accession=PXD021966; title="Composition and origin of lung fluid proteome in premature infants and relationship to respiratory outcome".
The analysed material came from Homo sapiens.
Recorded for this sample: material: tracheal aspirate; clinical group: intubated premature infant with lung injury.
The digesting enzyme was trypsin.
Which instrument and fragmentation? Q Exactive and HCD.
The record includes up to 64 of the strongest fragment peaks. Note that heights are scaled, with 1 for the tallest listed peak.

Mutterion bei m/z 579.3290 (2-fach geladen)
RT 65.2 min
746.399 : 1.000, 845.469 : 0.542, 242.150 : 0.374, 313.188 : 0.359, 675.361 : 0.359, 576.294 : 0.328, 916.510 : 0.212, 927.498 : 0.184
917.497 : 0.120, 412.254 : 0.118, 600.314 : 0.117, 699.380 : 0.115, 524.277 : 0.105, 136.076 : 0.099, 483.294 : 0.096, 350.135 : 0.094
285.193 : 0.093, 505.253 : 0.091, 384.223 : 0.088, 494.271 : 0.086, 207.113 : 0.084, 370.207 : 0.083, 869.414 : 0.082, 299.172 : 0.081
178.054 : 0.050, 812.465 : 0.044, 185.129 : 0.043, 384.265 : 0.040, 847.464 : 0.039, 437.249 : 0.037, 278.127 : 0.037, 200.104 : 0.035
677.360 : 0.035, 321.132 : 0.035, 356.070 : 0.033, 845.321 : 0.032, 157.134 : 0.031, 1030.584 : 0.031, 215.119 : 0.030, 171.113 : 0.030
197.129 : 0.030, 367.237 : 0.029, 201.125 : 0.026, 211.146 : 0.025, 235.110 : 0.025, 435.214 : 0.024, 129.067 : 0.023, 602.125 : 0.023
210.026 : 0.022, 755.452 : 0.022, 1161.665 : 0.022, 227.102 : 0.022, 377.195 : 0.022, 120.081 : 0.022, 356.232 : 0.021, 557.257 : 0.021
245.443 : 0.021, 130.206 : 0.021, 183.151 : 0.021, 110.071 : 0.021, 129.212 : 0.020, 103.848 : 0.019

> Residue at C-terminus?
R, that is, arginine.

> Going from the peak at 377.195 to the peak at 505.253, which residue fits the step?
The distance between the peaks is 128.058, which fits the residue mass of glutamine (Q), 128.059.

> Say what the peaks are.
278.127: y2 | 377.195: y3 | 505.253: y4 | 576.294: y5 | 675.361: y6 | 746.399: y7 | 845.469: y8 | 916.510: y9 | 129.067: b2 | 242.150: b3 | 313.188: b4 | 412.254: b5 | 483.294: b6 | 285.193: a4 | 157.134: internal AL-CO | 171.113: internal AV | 185.129: internal AL | 200.104: internal AQ | 299.172: internal VAQ | 370.207: internal AVAQ

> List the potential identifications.
1. GALAVAVAQVCR, 99%

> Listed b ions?
b2, b3, b4, b5 and b6.